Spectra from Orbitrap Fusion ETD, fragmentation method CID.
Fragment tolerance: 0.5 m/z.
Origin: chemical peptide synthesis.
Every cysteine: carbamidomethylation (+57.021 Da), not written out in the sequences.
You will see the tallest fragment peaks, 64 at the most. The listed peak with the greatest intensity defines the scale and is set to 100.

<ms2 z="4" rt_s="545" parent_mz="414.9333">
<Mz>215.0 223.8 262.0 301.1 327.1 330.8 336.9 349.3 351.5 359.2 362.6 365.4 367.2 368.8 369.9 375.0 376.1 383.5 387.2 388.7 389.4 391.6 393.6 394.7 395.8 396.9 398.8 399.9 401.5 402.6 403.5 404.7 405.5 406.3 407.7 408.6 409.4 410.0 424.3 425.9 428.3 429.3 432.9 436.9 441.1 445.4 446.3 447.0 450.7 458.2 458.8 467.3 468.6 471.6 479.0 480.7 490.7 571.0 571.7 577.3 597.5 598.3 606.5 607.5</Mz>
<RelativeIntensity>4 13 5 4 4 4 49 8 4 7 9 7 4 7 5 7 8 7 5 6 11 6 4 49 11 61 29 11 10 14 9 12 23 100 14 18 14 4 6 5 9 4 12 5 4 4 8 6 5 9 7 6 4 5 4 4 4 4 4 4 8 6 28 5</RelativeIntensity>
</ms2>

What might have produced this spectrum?
  YHM[+15.9949]EM[+15.9949]NSKSAPSSR, probability 99%

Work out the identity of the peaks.
y4++ at 223.8 | b2 at 301.1 | y3 at 349.3 | b5++ at 362.6 | b10+++ at 404.7 | y4-H2O at 428.3 | y4 at 446.3 | b4 at 577.3 | b10++ at 606.5